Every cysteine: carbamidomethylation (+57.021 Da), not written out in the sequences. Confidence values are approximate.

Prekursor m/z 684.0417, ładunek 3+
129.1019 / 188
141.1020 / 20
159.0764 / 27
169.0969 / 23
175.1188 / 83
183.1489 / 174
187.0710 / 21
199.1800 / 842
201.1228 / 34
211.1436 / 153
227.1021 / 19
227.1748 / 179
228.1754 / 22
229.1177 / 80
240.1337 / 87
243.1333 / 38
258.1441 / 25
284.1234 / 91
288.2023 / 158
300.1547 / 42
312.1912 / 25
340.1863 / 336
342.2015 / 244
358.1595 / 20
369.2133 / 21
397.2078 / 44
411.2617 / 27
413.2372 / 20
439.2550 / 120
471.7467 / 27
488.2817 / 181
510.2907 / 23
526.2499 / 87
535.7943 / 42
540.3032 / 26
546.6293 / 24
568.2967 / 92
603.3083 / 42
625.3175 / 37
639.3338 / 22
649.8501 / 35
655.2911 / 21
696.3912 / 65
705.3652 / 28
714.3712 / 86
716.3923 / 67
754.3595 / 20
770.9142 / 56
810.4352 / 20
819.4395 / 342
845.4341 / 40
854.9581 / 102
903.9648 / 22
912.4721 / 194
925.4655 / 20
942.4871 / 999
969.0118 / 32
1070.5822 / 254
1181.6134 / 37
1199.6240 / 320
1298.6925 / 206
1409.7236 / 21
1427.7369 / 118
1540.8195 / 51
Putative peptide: LIDAPLEVEKPELDAEIR - 0.99
Formula: C91H152N22O31 | Bond coverage: 16 of 17 | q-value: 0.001 | Measured neutral mass: 2049.103 Da | Residues whose order the peaks leave open: A15-E16
Labelled peaks: 175.1188 y1; 288.2023 y2; 488.2817 y4; 603.3083 y5; 716.3923 y6; 845.4341 y7; 942.4871 y8; 471.7467 y8^2+; 1070.5822 y9; 535.7943 y9^2+; 1199.6240 y10; 1298.6925 y11; 649.8501 y11^2+; 1427.7369 y12; 714.3712 y12^2+; 1540.8195 y13; 770.9142 y13^2+; 819.4395 y14^2+; 854.9581 y15^2+; 912.4721 y16^2+; 969.0118 y17^2+; 227.1748 b2; 342.2015 b3; 413.2372 b4; 510.2907 b5; 925.4655 y8-17; 1181.6134 y10-18; 1409.7236 y12-18; 705.3652 y12-18^2+; 810.4352 y14-18^2+; 903.9648 y16-17^2+; 199.1800 a2; 141.1020 internal AP-28; 159.0764 internal DA-28; 169.0969 internal AP; 183.1489 internal PL-28; 187.0710 internal DA; 201.1228 internal ID-28; 211.1436 internal PL; 227.1021 internal PE; 229.1177 internal ID; 240.1337 internal EK-18; 243.1333 internal LE; 258.1441 internal EK; 284.1234 internal DAP; 300.1547 internal IDA; 340.1863 internal PLE; 358.1595 internal EVE; 397.2078 internal IDAP; 439.2550 internal PLEV; 526.2499 internal PELDA; 568.2967 internal PLEVE; 655.2911 internal PELDAE; 696.3912 internal PLEVEK

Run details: Sample conditions: organism: Metallosphaera javensis; material: whole cells; treatment: none (host monoculture). The digestion used trypsin. The instrument in this experiment was Orbitrap Exploris 480; ions were fragmented by HCD.